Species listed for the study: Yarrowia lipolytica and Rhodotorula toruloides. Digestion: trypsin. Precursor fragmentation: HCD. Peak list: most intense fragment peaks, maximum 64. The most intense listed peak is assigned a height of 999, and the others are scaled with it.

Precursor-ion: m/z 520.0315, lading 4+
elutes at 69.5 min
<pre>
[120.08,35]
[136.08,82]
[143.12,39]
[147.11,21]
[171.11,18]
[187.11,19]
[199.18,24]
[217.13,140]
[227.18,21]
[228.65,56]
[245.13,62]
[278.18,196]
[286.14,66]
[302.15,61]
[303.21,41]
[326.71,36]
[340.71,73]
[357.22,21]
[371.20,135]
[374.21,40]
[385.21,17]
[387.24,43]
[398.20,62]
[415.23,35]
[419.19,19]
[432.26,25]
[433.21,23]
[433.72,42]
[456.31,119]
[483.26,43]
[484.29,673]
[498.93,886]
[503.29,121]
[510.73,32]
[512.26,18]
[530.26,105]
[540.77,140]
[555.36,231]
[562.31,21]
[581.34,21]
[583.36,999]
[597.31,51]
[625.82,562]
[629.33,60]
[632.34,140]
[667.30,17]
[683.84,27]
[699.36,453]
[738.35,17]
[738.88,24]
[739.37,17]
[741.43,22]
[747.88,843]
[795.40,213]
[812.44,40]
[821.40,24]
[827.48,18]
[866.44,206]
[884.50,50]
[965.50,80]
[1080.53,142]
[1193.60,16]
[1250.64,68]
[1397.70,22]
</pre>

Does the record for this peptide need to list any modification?
No, there is none to report.

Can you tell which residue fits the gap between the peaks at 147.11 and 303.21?
The observed gap, 156.10, agrees with the residue mass of arginine (R), 156.10.

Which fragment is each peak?
y1 +K 147.11 | y2 +R 303.21 | y3 +E 432.26 | y4 +A 503.29 | y5 +E 632.34 | y6 +Y 795.40 | y6++ 398.20 | y7 +A 866.44 | y7++ 433.72 | y8 +V 965.50 | y8++ 483.26 | y9 +D 1080.53 | y9++ 540.77 | y10++ +I 597.31 | y11 +G 1250.64 | y11++ 625.82 | y12 +F 1397.70 | y12++ 699.36 | y13++ +P 747.88 | y13+++ 498.93 | b3 +VRD 371.20 | b4 +L 484.29 | b5 +V 583.36 | b6++ +P 340.71 | b7 +F 827.48 | b8 +G 884.50 | y3-NH3 415.23 | y13-H2O++ 738.88 | y13-NH3++ 739.37 | b2-NH3++ 120.08 | a5 555.36 | internal-GI-CO 143.12 | internal-GI 171.11 | internal-PF-CO 217.13 | internal-PF 245.13 | internal-GID 286.14 | internal-PFG 302.15 | internal-GIDV 385.21 | internal-FGID 433.21 | internal-PFGID 530.26 | internal-PFGIDV 629.33 | immonium Y 136.08

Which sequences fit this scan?
VRDLVPFGIDVAYEAERK
Reliability: 99%